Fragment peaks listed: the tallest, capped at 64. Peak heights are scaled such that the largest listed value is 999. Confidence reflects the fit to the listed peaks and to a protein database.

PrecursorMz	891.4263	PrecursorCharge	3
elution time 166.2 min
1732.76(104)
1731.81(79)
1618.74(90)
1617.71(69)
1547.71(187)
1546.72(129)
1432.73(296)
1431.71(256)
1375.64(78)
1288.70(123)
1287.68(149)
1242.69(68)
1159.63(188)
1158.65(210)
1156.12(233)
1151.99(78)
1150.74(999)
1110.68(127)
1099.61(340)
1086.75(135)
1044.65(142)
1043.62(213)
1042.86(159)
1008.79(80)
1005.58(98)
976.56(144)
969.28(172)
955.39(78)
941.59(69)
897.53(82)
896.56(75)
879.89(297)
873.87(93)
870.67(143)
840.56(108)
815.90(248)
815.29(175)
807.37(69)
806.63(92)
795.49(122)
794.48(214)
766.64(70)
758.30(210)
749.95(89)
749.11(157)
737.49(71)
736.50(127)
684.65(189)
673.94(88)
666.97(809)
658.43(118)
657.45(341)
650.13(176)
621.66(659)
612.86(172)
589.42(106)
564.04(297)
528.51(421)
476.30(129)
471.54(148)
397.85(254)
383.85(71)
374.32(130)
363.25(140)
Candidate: (tmt)-QALDHFNADGSEDFC(cam)FLLSTR 0.99
Modified residues: a TMT 6/10/11-plex tag on the N-terminus and carbamidomethylation on C15; Formula: C114[13C]4H175N30[15N]O38S; Matched intensity: 59%; Cleavages seen: 15 of 20; Protein match: Chromodomain-helicase-DNA-binding protein 2 (CHD2, O14647); Residues: 848-868; Residues the ladder does not order: Q1-D4, S19-R21
Fragment annotation: 363.25 (y3), 476.30 (y4), 589.42 (y5), 736.50 (y6), 896.56 (y7), 1043.62 (y8), 1158.65 (y9), 1287.68 (y10), 1431.71 (y12), 1546.72 (y13), 1617.71 (y14), 1731.81 (y15), 1008.79 (y17(2+)), 657.45 (b4), 794.48 (b5), 397.85 (b5(2+)), 941.59 (b6), 471.54 (b6(2+)), 528.51 (b7(2+)), 564.04 (b8(2+)), 621.66 (b9(2+)), 650.13 (b10(2+)), 758.30 (b12(2+)), 815.29 (b13(2+)), 969.28 (b15(2+)), 1042.86 (b16(2+)), 666.97 (y17-H2O(3+)), 806.63 (b13-H2O(2+)), 749.11 (b12-H2O(2+) or y19(3+)), 658.43 (b4 M+1), 737.49 (y6 M+1), 795.49 (b5 M+1), 1044.65 (y8 M+1), 1159.63 (y9 M+1), 1288.70 (y10 M+1), 1732.76 (y15 M+1)

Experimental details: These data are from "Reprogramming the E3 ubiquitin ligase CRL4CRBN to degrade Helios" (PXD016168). In terms of species, the sample is from Homo sapiens. Conditions of this sample: run type: fraction series; strain: Jurkat; material: cells; health: T-cell acute lymphoblastic leukemia cell line; time: 4 hours; tmt channels: vehicle (DMSO) x3, ALV1 1 µM, ALV2 1 µM; fraction: 8. Digested with trypsin. MS/MS on Orbitrap Fusion Lumos, fragmentation by CID. Expect fragment mass errors of up to 0.5 m/z.